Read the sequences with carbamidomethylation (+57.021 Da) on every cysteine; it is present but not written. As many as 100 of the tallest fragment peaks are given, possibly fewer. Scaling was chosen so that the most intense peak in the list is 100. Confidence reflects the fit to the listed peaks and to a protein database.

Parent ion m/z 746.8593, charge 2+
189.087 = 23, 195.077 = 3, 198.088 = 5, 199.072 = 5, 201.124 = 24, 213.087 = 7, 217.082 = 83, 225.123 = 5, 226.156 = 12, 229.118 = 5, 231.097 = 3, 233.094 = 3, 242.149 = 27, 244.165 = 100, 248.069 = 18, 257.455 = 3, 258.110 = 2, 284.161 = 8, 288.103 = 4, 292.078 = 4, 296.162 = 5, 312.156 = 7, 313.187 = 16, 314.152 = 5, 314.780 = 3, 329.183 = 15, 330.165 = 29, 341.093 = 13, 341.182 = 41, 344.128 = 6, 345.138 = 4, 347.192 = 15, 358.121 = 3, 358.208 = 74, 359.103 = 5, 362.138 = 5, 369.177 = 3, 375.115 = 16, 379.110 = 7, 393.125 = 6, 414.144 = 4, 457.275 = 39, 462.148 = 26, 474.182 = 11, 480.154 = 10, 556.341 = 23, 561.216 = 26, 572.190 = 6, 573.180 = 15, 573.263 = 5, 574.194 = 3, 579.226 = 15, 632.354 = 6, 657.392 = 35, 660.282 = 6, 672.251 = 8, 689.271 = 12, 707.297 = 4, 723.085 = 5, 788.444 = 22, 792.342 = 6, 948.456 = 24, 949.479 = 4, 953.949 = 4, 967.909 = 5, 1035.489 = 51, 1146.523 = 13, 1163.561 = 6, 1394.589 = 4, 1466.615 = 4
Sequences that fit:
  TDLQSCMTVVNPK 99%
Mods: only the fixed ones
Chemical formula: C61H105N17O22S2
Calculated monoisotopic mass: 1491.7062 Da
Precursor error: -1.4 ppm
Intensity explained: 70%
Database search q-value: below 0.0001
Observed mass: 1491.704 Da
Stretches of unproven order: T1-D2, C6-M7, P12-K13
Ion assignments: 189.09 a2 | 199.07 b2-18 | 201.12 internal TV | 217.08 b2 | 226.16 y2-18 | 229.12 internal DL | 233.09 internal MT | 242.15 internal LQ | 244.17 y2 | 248.07 internal SC | 292.08 internal CM | 312.16 b3-18 | 313.19 internal VVN | 329.18 internal LQS | 330.17 b3 | 341.18 y3-17 | 358.21 y3 | 375.12 internal CMT-18 | 379.11 internal SCM | 393.13 internal CMT | 457.28 y4 | 480.15 internal SCMT | 556.34 y5 | 657.39 y6 | 948.46 y8 | 1035.49 y9 | 1146.52 y10-17 | 1163.56 y10

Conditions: Species sampled: Leishmania mexicana MHOM/GT/2001/U1103. The study asks how loss of the axonemal protein CFAP44 changes the protein composition of the Leishmania mexicana flagellar axoneme. Flagellar skeletons were purified from CFAP44 knockout promastigotes and the parental Cas9 T7 line and compared by label-free quantitative proteomics. Sample details: strain: MHOM/GT/2001/U1103 Cas9 T7; material: flagellar skeletons (axonemes) of promastigotes; genotype: parental (Cas9 T7); extract: detergent- and salt-insoluble flagellar skeleton fraction. The proteins were cleaved with trypsin. Peptides were fragmented with HCD and the spectra were recorded on Q Exactive.